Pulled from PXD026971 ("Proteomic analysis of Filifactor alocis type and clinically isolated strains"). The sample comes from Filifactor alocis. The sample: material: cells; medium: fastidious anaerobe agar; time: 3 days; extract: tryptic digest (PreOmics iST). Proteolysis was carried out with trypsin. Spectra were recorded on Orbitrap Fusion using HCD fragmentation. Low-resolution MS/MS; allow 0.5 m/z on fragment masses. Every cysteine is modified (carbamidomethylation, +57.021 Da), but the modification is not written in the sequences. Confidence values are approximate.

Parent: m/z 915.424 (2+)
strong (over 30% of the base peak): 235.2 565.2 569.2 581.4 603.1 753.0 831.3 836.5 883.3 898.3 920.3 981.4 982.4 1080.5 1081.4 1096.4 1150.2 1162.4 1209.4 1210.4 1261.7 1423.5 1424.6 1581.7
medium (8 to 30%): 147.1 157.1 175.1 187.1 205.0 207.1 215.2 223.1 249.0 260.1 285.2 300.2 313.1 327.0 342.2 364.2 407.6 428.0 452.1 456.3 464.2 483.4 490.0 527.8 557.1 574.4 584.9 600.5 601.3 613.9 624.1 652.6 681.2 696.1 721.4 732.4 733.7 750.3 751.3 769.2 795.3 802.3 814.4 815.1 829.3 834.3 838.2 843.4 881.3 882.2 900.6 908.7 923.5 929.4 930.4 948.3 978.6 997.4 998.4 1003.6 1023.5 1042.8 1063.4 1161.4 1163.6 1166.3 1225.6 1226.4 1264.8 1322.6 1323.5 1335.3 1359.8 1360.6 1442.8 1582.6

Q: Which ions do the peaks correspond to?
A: {"y(1)": 175.1, "y(4)": 565.2, "y(5)": 696.1, "y(6)": 753.0, "y(7)": 882.2, "y(8)": 981.4, "y(9)": 1080.5, "y(10)": 1209.4, "y(11)": 1322.6, "y(12)": 1423.5, "y(14)": 1581.7, "b(2)": 249.0, "b(7)": 750.3, "b(9)": 948.3, "y(1)-H2O": 157.1, "y(9)-NH3": 1063.4, "b(5)-H2O": 490.0, "b(6)-H2O": 603.1, "b(8)-H2O": 831.3, "b(9)-H2O": 930.4, "y(8) 13C": 982.4, "y(9) 13C": 1081.4, "y(10) 13C": 1210.4, "y(11) 13C": 1323.5, "y(12) 13C": 1424.6, "y(14) 13C": 1582.6}

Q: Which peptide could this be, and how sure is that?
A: TM[Oxidation]GTTLEVVEGMQFDR (confident, 99%)

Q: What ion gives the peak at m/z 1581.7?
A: The signal at m/z 1581.7 is annotated y(14): the last 14 residues (GTTLEVVEGMQFDR), charge 1+.

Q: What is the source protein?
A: Chaperonin GroEL (groEL, D6GT67), residues 180 to 195.

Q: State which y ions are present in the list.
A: y1, y4, y5, y6, y7, y8, y9, y10, y11, y12 and y14.